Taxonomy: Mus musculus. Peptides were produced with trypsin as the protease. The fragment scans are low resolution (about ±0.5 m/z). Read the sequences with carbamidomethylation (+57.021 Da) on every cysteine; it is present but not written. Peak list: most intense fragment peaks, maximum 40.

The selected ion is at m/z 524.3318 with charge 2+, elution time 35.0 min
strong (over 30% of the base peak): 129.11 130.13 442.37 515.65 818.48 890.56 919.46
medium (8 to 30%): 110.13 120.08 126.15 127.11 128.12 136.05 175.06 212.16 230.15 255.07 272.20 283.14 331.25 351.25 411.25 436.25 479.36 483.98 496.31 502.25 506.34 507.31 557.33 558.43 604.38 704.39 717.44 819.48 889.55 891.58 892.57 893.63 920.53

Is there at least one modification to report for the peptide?
Nope.

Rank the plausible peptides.
1. QSKFILALK 99%

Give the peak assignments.
120.08 is immonium F | 129.11 is y1-H2O+ | 331.25 is y3+ | 515.65 is parent-H2O++ | 557.33 is y5+ | 604.38 is b5+ | 704.39 is y6+ | 717.44 is b6+ | 919.46 is y8+ | 920.53 is y8+ isotope

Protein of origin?
Aurora kinase A (Aurka, P97477), residues 145 to 153.

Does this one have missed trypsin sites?
1, located after K3.

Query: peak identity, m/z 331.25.
Ion: y3+. m/z: 331.25. Corresponds to the last 3 residues (ALK), charge 1+.

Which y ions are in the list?
y3, y5, y6 and y8.